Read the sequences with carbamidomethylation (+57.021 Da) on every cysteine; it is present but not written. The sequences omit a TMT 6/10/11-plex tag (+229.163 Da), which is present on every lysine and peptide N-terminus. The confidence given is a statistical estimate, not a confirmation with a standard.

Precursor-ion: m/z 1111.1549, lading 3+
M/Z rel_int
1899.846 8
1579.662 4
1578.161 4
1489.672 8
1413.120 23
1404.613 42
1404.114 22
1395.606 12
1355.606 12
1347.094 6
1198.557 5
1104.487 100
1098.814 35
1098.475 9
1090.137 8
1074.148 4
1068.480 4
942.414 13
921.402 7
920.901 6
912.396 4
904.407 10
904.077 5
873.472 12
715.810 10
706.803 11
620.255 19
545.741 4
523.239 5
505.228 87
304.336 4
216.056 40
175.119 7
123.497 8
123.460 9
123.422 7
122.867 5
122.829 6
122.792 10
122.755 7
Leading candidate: CDN[Deamidated]CRRPGGEPSPEGTTGQSYNQYSQR - 0.80
Observed mass: 3330.443 Da
Assignments:
y1 175.12
b2 505.23
y8++ 523.24
b3 620.26
y22++ 1198.56
y13 1489.67
b15 1899.85

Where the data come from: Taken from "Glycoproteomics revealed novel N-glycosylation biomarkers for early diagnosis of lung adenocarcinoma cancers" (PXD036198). Material from Homo sapiens was analysed. Experimental condition: material: blood plasma; extract: HILIC-enriched N-glycopeptides, deglycosylated with PNGase F; mixed groups: stage I lung adenocarcinoma and healthy controls. The proteins underwent trypsin digestion. Setup: Q Exactive HF, HCD.